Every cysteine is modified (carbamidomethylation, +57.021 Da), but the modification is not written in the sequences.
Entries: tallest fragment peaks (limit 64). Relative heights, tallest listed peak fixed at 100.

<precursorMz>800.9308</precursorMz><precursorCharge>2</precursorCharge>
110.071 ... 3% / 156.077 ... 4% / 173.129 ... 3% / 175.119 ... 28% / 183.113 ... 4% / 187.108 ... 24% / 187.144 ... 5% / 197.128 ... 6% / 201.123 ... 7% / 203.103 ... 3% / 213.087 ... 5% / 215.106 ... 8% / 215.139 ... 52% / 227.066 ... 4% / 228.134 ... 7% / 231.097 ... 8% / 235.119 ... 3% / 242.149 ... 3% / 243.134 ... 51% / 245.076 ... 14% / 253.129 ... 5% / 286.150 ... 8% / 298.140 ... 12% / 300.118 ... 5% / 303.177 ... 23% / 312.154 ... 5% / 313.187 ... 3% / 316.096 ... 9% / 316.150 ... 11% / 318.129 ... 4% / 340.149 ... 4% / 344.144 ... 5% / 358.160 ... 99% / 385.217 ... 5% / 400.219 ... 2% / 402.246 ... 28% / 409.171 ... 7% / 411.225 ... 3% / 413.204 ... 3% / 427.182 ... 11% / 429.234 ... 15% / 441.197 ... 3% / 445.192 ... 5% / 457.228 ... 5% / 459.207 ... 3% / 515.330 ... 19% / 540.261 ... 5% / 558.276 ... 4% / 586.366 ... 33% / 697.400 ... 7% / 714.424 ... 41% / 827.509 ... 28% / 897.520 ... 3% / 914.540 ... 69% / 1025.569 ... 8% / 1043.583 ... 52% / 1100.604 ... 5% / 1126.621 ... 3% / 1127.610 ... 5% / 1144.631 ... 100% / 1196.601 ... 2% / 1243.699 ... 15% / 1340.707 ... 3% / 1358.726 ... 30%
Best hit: LEDVTESLQALVQR
Estimated confidence: 0.99
Modified residues: none; Calculated mass: 1599.8468 Da; Precursor mass error: +0.2 ppm; Share of listed intensity explained: 89%; Cleavages seen: 12 of 13; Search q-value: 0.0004; Observed mass: 1599.847 Da; Residues the ladder does not order: L1-E2
What each peak is:
173.129  internal VT-CO
175.119  y1
183.113  internal VT-H2O
201.123  internal VT
203.103  internal TE-CO
213.087  internal TE-H2O
215.139  a2
227.066  internal ED-H2O
228.134  internal VQ
231.097  internal TE
242.149  internal LQ
243.134  b2
245.076  internal ED
286.150  y2-NH3
298.140  internal DVT-H2O
300.118  internal TES-H2O
303.177  y2
313.187  internal LQA
316.150  internal DVT
318.129  internal TES
340.149  b3-H2O
344.144  internal EDV
358.160  b3
385.217  y3-NH3
400.219  internal SLQA
402.246  y3
429.234  a4
445.192  internal EDVT
457.228  b4
515.330  y4
540.261  b5-H2O
558.276  b5
586.366  y5
697.400  y6-NH3
714.424  y6
827.509  y7
897.520  y8-NH3
914.540  y8
1025.569  y9-H2O
1043.583  y9
1126.621  y10-H2O
1127.610  y10-NH3
1144.631  y10
1243.699  y11
1340.707  y12-H2O
1358.726  y12

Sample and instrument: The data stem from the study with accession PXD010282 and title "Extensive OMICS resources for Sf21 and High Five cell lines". Organisms in this study: Spodoptera frugiperda and Trichoplusia ni. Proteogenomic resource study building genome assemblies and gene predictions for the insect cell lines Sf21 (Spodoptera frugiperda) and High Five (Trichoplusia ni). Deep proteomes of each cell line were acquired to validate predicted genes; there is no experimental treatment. Recorded for this sample: strain: Sf21; material: cells; extract: tryptic peptides, high pH reversed-phase prefractionated; method: MaxQuant Andromeda peak list, HCD FTMS. Digest: trypsin. Fragment m/z values are singly charged equivalents where a charge could be assigned, and as recorded otherwise.